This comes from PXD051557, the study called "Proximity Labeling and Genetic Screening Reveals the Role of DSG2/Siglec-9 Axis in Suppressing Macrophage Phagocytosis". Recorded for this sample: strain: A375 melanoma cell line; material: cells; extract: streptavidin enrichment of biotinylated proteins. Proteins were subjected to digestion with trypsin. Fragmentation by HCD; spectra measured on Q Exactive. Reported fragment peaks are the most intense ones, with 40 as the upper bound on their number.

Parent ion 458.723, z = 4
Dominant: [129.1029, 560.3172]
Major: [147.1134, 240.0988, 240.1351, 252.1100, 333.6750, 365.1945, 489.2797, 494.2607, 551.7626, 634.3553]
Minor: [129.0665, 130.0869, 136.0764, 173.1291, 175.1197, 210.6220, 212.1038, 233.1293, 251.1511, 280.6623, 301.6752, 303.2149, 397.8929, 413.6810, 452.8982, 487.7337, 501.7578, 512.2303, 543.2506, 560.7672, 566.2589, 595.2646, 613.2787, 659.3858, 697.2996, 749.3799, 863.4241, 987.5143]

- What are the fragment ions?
  147.1134 -> y1+ +K | 634.3553 -> y6+ | 749.3799 -> y7+ +N(+0.98) | 863.4241 -> y8+ +N | 560.7672 -> y10++ +EQ | 252.1100 -> b2+ +HN | 365.1945 -> b3+ +L | 512.2303 -> b4+ +M(+15.99) | 613.2787 -> b5+ +T | 129.1029 -> y1-H2O+ | 130.0869 -> y1-NH3+ | 487.7337 -> y9-NH3++ | 551.7626 -> y10-H2O++ | 595.2646 -> b5-H2O+

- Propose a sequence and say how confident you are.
  HNLM(+15.99)TVEQNN(+0.98)GSSQKK, 0.98

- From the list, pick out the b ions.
  b2, b3, b4 and b5.

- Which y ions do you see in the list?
  y1, y6, y7, y8 and y10.

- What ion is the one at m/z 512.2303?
  You are looking at b4+ at m/z 512.2303, which corresponds to the first 4 residues (HNLM), charge 1+.

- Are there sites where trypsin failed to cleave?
  The count is 1, after K15.